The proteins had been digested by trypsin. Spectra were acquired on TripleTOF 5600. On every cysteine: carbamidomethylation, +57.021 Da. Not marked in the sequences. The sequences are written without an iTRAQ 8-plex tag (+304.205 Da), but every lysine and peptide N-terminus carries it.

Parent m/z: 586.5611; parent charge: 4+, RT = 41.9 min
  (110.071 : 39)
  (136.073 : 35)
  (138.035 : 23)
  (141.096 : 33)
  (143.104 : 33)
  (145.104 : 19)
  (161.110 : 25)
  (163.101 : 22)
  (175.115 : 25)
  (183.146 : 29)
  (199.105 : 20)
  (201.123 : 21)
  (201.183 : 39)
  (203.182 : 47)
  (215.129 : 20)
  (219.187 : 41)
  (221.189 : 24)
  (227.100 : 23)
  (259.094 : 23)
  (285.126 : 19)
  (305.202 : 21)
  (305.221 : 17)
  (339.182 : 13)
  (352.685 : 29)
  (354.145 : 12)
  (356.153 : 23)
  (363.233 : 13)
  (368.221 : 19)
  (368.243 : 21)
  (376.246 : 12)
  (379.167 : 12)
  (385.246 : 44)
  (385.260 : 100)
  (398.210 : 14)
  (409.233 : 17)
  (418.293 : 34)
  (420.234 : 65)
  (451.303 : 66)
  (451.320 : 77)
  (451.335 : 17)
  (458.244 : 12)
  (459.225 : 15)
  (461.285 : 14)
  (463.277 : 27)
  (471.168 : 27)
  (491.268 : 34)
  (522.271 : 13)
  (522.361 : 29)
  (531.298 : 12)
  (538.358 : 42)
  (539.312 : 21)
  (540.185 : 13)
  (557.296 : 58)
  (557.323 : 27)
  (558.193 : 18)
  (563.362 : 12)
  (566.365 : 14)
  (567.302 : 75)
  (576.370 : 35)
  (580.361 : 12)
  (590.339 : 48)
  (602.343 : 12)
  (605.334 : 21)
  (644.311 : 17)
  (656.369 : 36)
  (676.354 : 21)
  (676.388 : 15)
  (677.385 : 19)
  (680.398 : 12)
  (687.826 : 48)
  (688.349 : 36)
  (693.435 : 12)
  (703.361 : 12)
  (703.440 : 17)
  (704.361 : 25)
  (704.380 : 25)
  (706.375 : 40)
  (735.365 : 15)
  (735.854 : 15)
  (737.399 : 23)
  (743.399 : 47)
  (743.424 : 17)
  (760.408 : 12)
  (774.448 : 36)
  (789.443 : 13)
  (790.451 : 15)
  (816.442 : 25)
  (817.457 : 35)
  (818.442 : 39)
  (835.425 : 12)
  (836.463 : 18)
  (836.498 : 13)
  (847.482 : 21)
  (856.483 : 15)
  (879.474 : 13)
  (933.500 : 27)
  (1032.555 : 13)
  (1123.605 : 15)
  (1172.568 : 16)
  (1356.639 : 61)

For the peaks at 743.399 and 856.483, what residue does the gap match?
The match is leucine or isoleucine (L/I): gap 113.084, residue mass 113.084.

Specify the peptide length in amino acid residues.
18 residues in total.

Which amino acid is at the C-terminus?
Arginine (R).

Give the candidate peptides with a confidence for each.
{"DFHLPEEDSLLSVGDPLR": "99%"}

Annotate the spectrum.
* 385.260 = y3
* 567.302 = b2
* 420.234 = b1
* 1356.639 = b9-18
* 557.296 = y5
* 687.826 = b9(2+)
* 743.399 = y7
* 110.071 = imm. H
* 656.369 = y6
* 817.457 = b4
* 352.685 = b3(2+)
* 471.168 = int(PEED)
* 704.361 = b3
* 175.115 = y1
* 539.312 = a2
* 368.221 = y3-17
* 644.311 = b8(2+)
* 409.233 = b4(2+)
* 1172.568 = b7
* 735.365 = b10-18(2+)
* 856.483 = y8
* 522.271 = b6(2+)
* 835.425 = b12-18(2+)

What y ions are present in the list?
y1, y3, y5, y6, y7 and y8.

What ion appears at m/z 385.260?
The peak at m/z 385.260 is the ion y3, which here means the last 3 residues (PLR), charge 1+.